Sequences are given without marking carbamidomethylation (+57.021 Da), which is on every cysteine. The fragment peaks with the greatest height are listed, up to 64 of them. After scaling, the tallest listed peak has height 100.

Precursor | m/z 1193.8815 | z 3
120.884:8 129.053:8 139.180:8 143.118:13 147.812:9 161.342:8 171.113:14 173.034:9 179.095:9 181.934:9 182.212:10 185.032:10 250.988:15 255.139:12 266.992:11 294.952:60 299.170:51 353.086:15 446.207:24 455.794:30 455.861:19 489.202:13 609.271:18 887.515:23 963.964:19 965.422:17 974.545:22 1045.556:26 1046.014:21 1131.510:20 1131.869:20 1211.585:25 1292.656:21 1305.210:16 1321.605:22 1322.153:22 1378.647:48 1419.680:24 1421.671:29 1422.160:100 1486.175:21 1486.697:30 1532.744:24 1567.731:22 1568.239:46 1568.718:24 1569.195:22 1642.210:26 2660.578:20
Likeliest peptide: GIQM(+15.99)YESNGYTMVYWHALDSGDASPVQAVFAR, probability 0.90
Mass error: -0.2 ppm
Explained intensity: 32%
Backbone bonds with an ion: 10 of 31
Stretches of unproven order: G1-I2, S7-Y14, W15-A17, D19-A23, P25-R32
Assigned peaks:
b3	299.170
y28^2 13C	1568.239
y26^2	1421.671
b4	446.207
y14	1419.680
y15	1532.744
y8	887.515
y28^2	1567.731
y9	974.545
y27^2	1486.175
y18^2	963.964
b5	609.271
b2	171.113
a2	143.118

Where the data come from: The material is from Homo sapiens. The proteins had been digested by trypsin. The method of fragmentation was HCD.